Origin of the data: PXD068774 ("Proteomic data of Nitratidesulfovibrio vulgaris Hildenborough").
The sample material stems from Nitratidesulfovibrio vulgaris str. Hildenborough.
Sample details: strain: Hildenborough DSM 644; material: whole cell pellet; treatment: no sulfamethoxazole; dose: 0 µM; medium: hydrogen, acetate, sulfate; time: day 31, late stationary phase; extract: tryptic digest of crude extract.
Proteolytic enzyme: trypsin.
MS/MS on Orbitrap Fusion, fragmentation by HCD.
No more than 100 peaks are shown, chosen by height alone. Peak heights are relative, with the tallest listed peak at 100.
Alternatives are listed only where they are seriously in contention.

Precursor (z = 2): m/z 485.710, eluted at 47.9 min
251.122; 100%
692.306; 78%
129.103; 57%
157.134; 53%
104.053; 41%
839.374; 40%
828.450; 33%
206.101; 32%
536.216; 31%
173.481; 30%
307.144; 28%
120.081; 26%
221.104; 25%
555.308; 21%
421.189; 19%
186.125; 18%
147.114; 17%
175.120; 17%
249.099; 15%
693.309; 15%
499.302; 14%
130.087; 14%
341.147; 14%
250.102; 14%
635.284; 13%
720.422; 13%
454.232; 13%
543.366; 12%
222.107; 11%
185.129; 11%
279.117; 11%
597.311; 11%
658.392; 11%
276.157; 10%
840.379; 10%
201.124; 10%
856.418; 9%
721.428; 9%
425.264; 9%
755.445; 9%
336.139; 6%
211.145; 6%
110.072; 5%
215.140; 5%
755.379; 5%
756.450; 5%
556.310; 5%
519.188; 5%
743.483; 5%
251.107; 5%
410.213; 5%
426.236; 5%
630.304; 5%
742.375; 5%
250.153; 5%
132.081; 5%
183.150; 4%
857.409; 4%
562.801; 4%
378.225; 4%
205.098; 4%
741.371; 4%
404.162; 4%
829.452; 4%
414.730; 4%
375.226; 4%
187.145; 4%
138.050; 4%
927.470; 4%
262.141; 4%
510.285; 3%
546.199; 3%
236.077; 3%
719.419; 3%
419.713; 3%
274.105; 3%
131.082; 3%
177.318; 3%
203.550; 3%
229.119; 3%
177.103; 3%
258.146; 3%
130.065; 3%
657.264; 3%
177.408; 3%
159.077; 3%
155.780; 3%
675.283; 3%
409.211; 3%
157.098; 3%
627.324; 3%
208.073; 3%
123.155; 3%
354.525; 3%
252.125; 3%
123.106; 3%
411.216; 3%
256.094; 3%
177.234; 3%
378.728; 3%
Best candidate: MFGVDNC[Carbamidomethyl]K
How sure: 99%
Could also be: -
PTMs: carbamidomethylation on C7
Calculated mass: 969.4048 Da
Intensity explained: 45%
Backbone bonds with an ion: 7 of 7
Measured neutral mass: 969.405 Da
Stretches of unproven order: none
Peak labels: 104.053: imm M, 120.081: imm F, 129.103: y1-18, 130.087: y1-17, 147.114: y1, 251.122: a2, 252.125: a2 isotope, 279.117: b2, 307.144: y2, 336.139: b3, 404.162: y3-17, 421.189: y3, 519.188: y4-17, 536.216: y4, 635.284: y5, 675.283: y6-17, 692.306: y6, 693.309: y6 isotope, 839.374: y7, 840.379: y7 isotope